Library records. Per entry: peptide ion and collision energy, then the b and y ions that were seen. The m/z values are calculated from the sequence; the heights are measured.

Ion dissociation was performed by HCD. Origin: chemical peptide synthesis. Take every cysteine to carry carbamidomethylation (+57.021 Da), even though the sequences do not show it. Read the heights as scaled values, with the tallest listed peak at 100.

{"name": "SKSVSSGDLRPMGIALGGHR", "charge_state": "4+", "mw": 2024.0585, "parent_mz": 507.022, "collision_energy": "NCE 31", "data": [[156.593, 1, "y2++"], [175.119, 10, "y1+"], [185.103, 2, "y3++"], [213.614, 9, "y4++"], [216.134, 17, "b2+"], [270.156, 17, "y5++"], [303.166, 4, "b3+"], [305.675, 10, "y6++"], [312.178, 3, "y2+"], [369.199, 12, "y3+"], [374.677, 1, "b8++"], [402.235, 4, "b4+"], [426.221, 100, "y4+"], [426.580, 3, "y12+++"], [489.267, 3, "b5+"], [504.774, 1, "y10++"], [509.270, 3, "b10++"], [512.940, 1, "y15+++"], [539.305, 35, "y5+"], [541.951, 2, "y16+++"], [557.796, 1, "b11++"], [576.299, 1, "b6+"], [582.825, 1, "y11++"], [610.342, 20, "y6+"], [623.316, 2, "b12++"], [633.320, 1, "b7+"], [639.367, 12, "y12++"], [651.827, 53, "b13++"], [696.880, 2, "y13++"], [708.369, 35, "b14++"], [725.391, 9, "y14++"], [743.888, 41, "b15++"], [748.347, 6, "b8+"], [768.907, 11, "y15++"], [780.448, 1, "y8+"], [800.430, 1, "b16++"], [812.423, 46, "y16++"], [911.488, 1, "y9+"], [1008.541, 1, "y10+"], [1017.532, 2, "b10+"], [1114.585, 1, "b11+"], [1302.647, 1, "b13+"]]}

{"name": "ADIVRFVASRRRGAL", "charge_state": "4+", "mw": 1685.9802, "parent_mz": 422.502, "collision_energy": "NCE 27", "data": [[132.102, 10, "y1+"], [187.071, 8, "b2+"], [401.235, 4, "b7++"], [424.583, 1, "b11+++"], [430.262, 3, "y11+++"], [443.770, 3, "y8++"], [463.285, 26, "y12+++"], [500.979, 64, "y13+++"], [519.302, 1, "b14+++"], [539.322, 100, "y14+++"], [566.839, 3, "y10++"]]}

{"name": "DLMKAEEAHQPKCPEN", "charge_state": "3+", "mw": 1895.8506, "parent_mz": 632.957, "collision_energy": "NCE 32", "data": [[133.061, 44, "y1+"], [229.118, 59, "b2+"], [262.103, 4, "y2+"], [359.156, 63, "y3+"], [360.159, 15, "b3+"], [372.671, 4, "y6++"], [488.254, 4, "b4+"], [505.230, 10, "y8++"], [513.240, 46, "b9++"], [519.187, 29, "y4+"], [540.748, 7, "y9++"], [559.291, 13, "b5+"], [577.269, 62, "b10++"], [605.269, 4, "y10++"], [625.795, 4, "b11++"], [647.282, 9, "y5+"], [669.791, 4, "y11++"], [688.333, 8, "b6+"], [689.843, 7, "b12++"], [705.309, 26, "y12++"], [744.334, 100, "y6+"], [769.357, 28, "y13++"], [769.858, 34, "b13++"], [817.376, 13, "b7+"], [818.385, 6, "b14++"], [834.877, 16, "y14++"], [872.393, 8, "y7+"], [882.906, 10, "b15++"], [888.413, 24, "b8+"], [891.419, 4, "y15++"], [1009.452, 5, "y8+"], [1025.472, 19, "b9+"], [1153.531, 9, "b10+"]]}

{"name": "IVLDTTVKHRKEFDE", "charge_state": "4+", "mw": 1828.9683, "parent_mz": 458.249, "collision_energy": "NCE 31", "data": [[148.060, 13, "y1+"], [213.160, 21, "b2+"], [263.087, 3, "y2+"], [326.244, 1, "b3+"], [410.156, 1, "y3+"], [412.201, 1, "y6++"], [463.909, 5, "y11+++"], [480.730, 4, "y7++"], [502.251, 3, "y12+++"], [539.946, 22, "y13+++"], [544.778, 8, "y8++"], [572.969, 6, "y14+++"], [594.312, 9, "y9++"], [644.836, 12, "y10++"], [667.293, 1, "y5+"], [695.360, 52, "y11++"], [752.873, 100, "y12++"], [809.415, 24, "y13++"], [823.394, 2, "y6+"], [960.453, 7, "y7+"], [1088.548, 3, "y8+"], [1187.617, 1, "y9+"]]}

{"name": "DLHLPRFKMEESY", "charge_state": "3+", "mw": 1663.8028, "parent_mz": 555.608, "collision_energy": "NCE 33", "data": [[182.081, 100, "y1+"], [229.118, 6, "b2+"], [240.134, 2, "b4++"], [269.113, 41, "y2+"], [366.177, 70, "b3+"], [366.711, 2, "b6++"], [398.156, 1, "y3+"], [440.245, 1, "b7++"], [479.261, 14, "b4+"], [504.293, 3, "b8++"], [569.813, 3, "b9++"], [593.782, 6, "y9++"], [634.334, 7, "b10++"], [650.324, 11, "y10++"], [698.856, 8, "b11++"], [718.853, 14, "y11++"], [732.415, 1, "b6+"], [742.372, 8, "b12++"], [879.484, 1, "b7+"], [1186.556, 3, "y9+"]]}

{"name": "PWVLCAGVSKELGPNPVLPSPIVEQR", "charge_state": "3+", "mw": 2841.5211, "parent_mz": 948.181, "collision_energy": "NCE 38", "data": [[175.119, 26, "y1+"], [266.148, 6, "y4++"], [284.139, 96, "b2+"], [303.178, 23, "y2+"], [383.208, 42, "b3+"], [432.220, 5, "y3+"], [496.292, 7, "b4+"], [531.289, 8, "y4+"], [644.373, 4, "y5+"], [741.425, 15, "y6+"], [828.457, 8, "y7+"], [883.449, 7, "b8+"], [925.510, 100, "y8+"], [1038.594, 29, "y9+"], [1227.619, 6, "b11+"], [1234.715, 28, "y11+"], [1445.811, 11, "y13+"], [1502.833, 10, "y14+"]]}